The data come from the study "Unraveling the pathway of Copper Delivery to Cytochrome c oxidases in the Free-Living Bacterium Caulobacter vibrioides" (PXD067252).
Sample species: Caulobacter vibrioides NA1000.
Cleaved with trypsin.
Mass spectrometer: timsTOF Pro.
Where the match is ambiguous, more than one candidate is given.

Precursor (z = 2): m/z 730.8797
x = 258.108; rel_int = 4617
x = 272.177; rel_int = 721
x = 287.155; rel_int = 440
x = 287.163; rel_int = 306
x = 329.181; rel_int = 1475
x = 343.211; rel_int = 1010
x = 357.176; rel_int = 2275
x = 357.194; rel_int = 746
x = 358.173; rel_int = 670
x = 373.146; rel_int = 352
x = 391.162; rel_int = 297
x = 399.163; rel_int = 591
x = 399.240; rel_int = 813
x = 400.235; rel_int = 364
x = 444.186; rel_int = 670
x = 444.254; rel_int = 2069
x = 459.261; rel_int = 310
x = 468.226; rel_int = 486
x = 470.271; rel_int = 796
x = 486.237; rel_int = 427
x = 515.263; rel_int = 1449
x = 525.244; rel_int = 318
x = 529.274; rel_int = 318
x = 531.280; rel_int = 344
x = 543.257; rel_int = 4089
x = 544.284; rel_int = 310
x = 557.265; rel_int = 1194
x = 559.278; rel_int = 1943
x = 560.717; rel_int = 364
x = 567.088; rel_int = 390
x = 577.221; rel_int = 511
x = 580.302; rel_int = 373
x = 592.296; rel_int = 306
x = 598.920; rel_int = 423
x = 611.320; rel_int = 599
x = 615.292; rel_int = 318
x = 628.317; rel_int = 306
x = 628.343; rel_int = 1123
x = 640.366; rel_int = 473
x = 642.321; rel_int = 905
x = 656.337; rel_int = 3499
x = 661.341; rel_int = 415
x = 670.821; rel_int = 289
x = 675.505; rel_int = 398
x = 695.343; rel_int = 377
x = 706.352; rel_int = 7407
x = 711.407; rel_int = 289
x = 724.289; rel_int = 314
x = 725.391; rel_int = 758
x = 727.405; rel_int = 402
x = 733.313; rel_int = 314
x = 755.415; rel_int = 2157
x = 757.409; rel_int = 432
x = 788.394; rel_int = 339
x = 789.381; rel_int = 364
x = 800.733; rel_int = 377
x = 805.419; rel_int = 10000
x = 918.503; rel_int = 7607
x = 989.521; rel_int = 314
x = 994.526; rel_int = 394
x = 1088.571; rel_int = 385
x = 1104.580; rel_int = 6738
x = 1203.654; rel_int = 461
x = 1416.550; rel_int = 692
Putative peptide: GEAVWIVFDTPAR
Match confidence: firm, 99%
Alternative assignments: none close
Modifications: none
Chemical formula: C68H101N17O19
Monoisotopic mass: 1459.7460 Da
Mass error: -0.8 ppm
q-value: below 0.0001
Protein's organism: Caulobacter vibrioides
Measured neutral mass: 1459.745 Da
Order not shown by the fragments: G1-A3, P11-R13
What each peak is: 343.211 [y3] | 444.254 [y4] | 559.278 [y5] | 706.352 [y6] | 805.419 [y7] | 918.503 [y8] | 1104.580 [y9] | 1203.654 [y10] | 258.108 [b3] | 357.176 [b4] | 543.257 [b5] | 656.337 [b6] | 755.415 [b7] | 788.394 [y7-NH3] | 544.284 [y9-NH3²⁺] | 525.244 [b5-H2O] | 329.181 [a4] | 515.263 [a5] | 628.343 [a6] | 357.194 [internal-AVW] | 399.240 [internal-VWI] | 486.237 [internal-EAVW]